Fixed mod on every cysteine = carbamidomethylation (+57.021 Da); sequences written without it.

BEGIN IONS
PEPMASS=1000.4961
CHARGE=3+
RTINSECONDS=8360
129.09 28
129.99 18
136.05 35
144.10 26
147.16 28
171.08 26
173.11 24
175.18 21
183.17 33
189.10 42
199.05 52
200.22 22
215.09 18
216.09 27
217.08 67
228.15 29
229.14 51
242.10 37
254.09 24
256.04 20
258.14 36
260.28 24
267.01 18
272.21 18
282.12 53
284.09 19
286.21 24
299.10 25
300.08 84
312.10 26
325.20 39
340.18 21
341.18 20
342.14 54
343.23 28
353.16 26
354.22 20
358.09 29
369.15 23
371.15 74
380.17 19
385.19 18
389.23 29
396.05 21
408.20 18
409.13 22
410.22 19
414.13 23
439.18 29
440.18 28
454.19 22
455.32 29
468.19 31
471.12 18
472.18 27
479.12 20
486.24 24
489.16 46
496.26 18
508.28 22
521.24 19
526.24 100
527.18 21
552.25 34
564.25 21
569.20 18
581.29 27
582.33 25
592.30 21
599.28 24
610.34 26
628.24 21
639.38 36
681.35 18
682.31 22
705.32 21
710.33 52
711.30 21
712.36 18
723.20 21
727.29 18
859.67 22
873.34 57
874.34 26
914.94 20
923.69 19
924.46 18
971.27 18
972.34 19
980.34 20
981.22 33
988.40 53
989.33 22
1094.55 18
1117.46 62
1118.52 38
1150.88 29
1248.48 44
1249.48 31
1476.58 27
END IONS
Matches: {"DTTNGPINNILQEIDLMEDYALHELK": "secure, 99%"}
PTMs: none | Chemical formula: C130H207N33O46S | Precursor error: +2.4 ppm | Backbone bonds with an ion: 13 of 25 | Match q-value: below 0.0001 | Source protein: Uncharacterized protein (SPN3US_0078, G5DEH1) | Organism: Salmonella phage | Stretches of unproven order: D1-T2, T3-G5, P6-I10, L11-I14, D15-L16, E24-L25
Peak annotations:
136.05: immonium Y
147.16: y1
189.10: a2
217.08: b2
242.10: y2-18
300.08: b3-18
371.15: y3-18
389.23: y3
414.13: b4-18
471.12: b5-18
489.16: b5
526.24: y4
527.18: y4 iso1
639.38: y5
681.35: y11^2 or b7-18
710.33: y6
711.30: y6 iso1
873.34: y7
874.34: y7 iso1
980.34: y16^2
988.40: y8
989.33: y8 iso1
1117.46: y9
1118.52: y9 iso1
1248.48: y10
1249.48: y10 iso1
1476.58: y12

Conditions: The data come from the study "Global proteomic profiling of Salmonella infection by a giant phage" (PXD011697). This one is from Salmonella phage SPN3US. Recorded for this sample: material: cells; medium: M9CA medium with glucose. Peptides were generated by digestion with trypsin. Note that the instrument was Orbitrap Fusion Lumos. Fragment tolerance: 0.5 m/z.